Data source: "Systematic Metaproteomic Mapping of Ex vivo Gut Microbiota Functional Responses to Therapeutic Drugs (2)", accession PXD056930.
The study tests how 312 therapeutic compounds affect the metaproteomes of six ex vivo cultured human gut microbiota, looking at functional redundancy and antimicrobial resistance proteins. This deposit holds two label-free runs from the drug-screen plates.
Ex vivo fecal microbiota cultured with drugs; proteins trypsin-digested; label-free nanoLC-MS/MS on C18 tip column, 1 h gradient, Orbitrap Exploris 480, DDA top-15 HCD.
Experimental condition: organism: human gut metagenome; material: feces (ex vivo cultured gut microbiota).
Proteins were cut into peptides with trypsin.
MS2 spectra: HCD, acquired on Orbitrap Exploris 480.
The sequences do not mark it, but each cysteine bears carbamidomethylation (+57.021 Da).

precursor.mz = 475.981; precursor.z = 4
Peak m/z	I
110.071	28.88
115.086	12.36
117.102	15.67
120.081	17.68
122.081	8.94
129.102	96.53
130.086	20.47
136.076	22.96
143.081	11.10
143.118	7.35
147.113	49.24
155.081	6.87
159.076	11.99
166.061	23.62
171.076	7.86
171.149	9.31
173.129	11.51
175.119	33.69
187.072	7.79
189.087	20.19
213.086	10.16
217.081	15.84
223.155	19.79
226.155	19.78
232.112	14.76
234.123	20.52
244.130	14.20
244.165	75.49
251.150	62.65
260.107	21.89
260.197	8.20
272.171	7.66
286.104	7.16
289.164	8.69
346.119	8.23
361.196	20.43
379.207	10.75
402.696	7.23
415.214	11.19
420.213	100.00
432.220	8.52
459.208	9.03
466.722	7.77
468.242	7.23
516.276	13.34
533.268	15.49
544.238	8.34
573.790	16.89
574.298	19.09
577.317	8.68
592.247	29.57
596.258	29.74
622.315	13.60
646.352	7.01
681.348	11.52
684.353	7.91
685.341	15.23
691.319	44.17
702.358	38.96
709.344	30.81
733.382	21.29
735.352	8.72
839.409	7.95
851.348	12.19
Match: GGDKADNPDAESQREALK [90%]
Modifications: none
Theoretical neutral mass: 1899.8922 Da
Explained intensity: 19%
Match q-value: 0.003
Order not fixed by the main ion series: G1-D6, A10-A16
Ion assignments: y1-H2O (129.102), y1-NH3 (130.086), y1 (147.113), b4-NH3(2+) (171.076), y2 (260.197), y11(3+) (415.214), y9(2+) (516.276), b6 (544.238), y10(2+) (573.790), y11(2+) (622.315)
Another precursor seems to contribute: LHQCGLPK (2+), giving y2 (244.165), b2 (251.150), b3 (379.207), y5 (574.298), b5 (596.258), y6 (702.358), b6 (709.344)